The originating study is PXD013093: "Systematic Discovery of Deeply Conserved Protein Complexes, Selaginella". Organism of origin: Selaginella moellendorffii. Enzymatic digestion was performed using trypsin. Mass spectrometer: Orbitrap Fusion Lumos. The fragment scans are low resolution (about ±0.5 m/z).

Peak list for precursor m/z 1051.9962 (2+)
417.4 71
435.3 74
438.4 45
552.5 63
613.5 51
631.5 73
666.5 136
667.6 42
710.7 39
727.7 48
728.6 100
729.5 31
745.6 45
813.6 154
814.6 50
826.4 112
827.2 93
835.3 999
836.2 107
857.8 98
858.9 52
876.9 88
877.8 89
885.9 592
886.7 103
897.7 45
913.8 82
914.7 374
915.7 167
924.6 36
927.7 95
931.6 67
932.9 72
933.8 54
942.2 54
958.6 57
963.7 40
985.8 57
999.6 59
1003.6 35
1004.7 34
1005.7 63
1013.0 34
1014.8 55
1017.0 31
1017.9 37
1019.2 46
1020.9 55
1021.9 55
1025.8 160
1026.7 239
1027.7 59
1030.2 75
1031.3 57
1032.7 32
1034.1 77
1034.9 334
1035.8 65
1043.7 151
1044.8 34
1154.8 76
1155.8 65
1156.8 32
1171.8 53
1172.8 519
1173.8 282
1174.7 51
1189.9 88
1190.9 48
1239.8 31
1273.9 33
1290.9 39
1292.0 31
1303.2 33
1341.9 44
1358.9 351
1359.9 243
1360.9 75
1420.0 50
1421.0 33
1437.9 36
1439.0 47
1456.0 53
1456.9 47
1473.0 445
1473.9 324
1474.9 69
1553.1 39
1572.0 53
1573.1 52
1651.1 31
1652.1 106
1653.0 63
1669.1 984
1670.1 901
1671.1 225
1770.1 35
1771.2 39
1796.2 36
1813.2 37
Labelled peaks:
y4	438.4
y5	552.5
y6	666.5
y7	813.6
y8	914.7
y10	1172.8
y11	1358.9
y12	1473.0
y13	1572.0
y14	1669.1
y14²⁺	835.3
y15	1770.1
y15²⁺	885.9
y16²⁺	942.2
b6	631.5
b7	745.6
b8	931.6
b10	1189.9
b11	1290.9
b12	1437.9
y8-NH3	897.7
y9-H2O	1025.8
y9-NH3	1026.7
y10-H2O	1154.8
y11-NH3	1341.9
y14-NH3	1652.1
y15-H2O²⁺	876.9
b4-H2O	417.4
b6-H2O	613.5
b7-H2O	727.7
b7-NH3	728.6
b8-H2O	913.8
b10-H2O	1171.8
y6 isotope	667.6
b7-NH3 isotope	729.5
y7 isotope	814.6
y8 isotope	915.7
y9-NH3 isotope	1027.7
y10 isotope	1173.8
b10 isotope	1190.9
b11 isotope	1292.0
y11 isotope	1359.9
y12 isotope	1473.9
y13 isotope	1573.1
y14-NH3 isotope	1653.0
y14 isotope	1670.1
y15 isotope	1771.2
Candidates:
* YGLTPVNWEETFNNFGSK (secure)
Monoisotopic mass: 2101.9745 Da
Backbone bonds with an ion: 12 of 17
Precursor neutral mass: 2101.978 Da